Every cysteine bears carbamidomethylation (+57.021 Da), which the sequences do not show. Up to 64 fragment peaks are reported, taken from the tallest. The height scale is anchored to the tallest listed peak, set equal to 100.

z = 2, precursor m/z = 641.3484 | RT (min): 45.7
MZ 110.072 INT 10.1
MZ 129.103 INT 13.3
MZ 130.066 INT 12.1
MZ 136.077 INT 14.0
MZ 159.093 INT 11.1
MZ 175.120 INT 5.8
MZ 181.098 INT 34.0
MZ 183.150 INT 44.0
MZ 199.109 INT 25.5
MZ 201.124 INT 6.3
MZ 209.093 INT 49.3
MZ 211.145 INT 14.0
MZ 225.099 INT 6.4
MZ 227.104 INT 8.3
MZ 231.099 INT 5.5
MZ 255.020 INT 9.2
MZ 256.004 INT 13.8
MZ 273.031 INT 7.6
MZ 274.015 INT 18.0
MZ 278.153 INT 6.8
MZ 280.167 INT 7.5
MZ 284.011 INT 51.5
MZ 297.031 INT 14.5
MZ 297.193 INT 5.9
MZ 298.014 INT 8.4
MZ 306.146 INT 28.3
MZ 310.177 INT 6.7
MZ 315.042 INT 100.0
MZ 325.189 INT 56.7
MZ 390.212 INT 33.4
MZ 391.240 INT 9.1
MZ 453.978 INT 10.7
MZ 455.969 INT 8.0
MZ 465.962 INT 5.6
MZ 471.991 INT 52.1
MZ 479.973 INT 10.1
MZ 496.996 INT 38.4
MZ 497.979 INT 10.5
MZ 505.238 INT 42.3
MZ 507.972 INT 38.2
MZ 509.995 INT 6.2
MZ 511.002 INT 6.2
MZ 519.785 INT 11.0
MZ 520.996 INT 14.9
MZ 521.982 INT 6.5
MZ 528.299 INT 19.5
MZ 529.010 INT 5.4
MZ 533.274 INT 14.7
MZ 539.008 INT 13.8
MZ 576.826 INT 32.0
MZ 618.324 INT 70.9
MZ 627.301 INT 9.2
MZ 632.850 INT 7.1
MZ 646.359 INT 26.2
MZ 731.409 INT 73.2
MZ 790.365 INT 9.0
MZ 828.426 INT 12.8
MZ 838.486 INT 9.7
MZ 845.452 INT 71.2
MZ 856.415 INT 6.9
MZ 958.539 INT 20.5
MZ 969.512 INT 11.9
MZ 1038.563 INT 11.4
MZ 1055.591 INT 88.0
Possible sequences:
1. EPPLNLLDNTR: confident
Formula: C55H92N16O19
Calculated monoisotopic mass: 1280.6725 Da
Mass error: +7.6 ppm
Cleavages seen: 9 of 10
Precursor neutral mass: 1280.682 Da
Labelled peaks: 175.120 -> y1 | 183.150 -> int. PL-CO | 199.109 -> a2 | 209.093 -> b2-H2O | 211.145 -> int. PL | 227.104 -> b2 | 306.146 -> b3-H2O | 325.189 -> int. PLN | 390.212 -> y3 | 505.238 -> y4 | 519.785 -> y9-NH3++ | 528.299 -> y9++ | 533.274 -> b5-H2O | 576.826 -> y10++ | 618.324 -> y5 | 646.359 -> b6-H2O | 731.409 -> y6 | 828.426 -> y7-NH3 | 845.452 -> y7 | 958.539 -> y8 | 1038.563 -> y9-NH3 | 1055.591 -> y9

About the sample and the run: The biological source of the sample is Homo sapiens. Fragmented by HCD.